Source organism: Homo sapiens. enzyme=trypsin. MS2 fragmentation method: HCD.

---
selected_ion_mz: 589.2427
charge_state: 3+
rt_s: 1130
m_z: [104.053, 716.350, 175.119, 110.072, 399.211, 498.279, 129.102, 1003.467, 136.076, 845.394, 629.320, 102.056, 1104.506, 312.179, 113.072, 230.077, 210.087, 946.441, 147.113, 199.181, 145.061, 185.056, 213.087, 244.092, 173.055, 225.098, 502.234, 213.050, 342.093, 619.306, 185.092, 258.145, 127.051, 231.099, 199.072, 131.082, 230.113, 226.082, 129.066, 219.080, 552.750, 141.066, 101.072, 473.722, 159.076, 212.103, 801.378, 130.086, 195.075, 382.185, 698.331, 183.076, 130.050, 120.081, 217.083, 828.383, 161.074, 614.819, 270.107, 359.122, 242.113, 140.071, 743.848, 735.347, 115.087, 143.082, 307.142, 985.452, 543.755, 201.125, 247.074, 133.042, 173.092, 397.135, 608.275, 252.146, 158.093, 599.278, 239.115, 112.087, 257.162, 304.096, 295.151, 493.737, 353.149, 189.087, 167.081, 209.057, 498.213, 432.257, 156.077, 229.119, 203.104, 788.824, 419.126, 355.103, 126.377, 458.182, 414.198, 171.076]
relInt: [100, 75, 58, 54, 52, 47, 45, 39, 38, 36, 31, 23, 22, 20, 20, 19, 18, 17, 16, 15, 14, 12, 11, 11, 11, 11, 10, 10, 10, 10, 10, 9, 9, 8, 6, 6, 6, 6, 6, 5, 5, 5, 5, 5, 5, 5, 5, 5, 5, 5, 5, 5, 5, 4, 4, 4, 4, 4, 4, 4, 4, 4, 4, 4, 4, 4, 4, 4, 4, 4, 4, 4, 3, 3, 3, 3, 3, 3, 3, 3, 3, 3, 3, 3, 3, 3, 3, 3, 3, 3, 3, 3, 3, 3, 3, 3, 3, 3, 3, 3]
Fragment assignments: 175.119 (y1) | 312.179 (y2) | 399.211 (y3) | 498.279 (y4) | 629.320 (y5) | 716.350 (y6) | 845.394 (y7) | 946.441 (y8) | 473.722 (y8++) | 1003.467 (y9) | 502.234 (y9++) | 1104.506 (y10) | 173.055 (b2) | 304.096 (b3) | 419.126 (b4) | 158.093 (y1-NH3) | 295.151 (y2-NH3) | 382.185 (y3-NH3) | 414.198 (y7-H2O++) | 985.452 (y9-H2O) | 543.755 (y10-H2O++) | 608.275 (y11-H2O++) | 788.824 (y14-NH3++) | 145.061 (a2) | 131.082 (internal TG-CO) | 141.066 (internal TG-H2O) | 159.076 (internal TG) | 189.087 (internal ES-CO) | 199.072 (internal ES-H2O) | 203.104 (internal ET-CO) | 213.087 (internal ET-H2O) | 217.083 (internal ES) | 219.080 (internal SM) | 225.098 (internal SH) | 226.082 (internal NE-H2O) | 230.077 (internal DN) | 231.099 (internal ET) | 244.092 (internal NE) | 247.074 (internal MD) | 359.122 (internal DNE) | 102.056 (immonium E) | 104.053 (immonium M) | 110.072 (immonium H) | 112.087 (immonium R-NH3)
Matches:
1. DGMDNETGTESMVSHR - 0.99
Theoretical neutral mass: 1764.7043 Da
Precursor error: +1.1 ppm
Precursor neutral mass: 1764.706 Da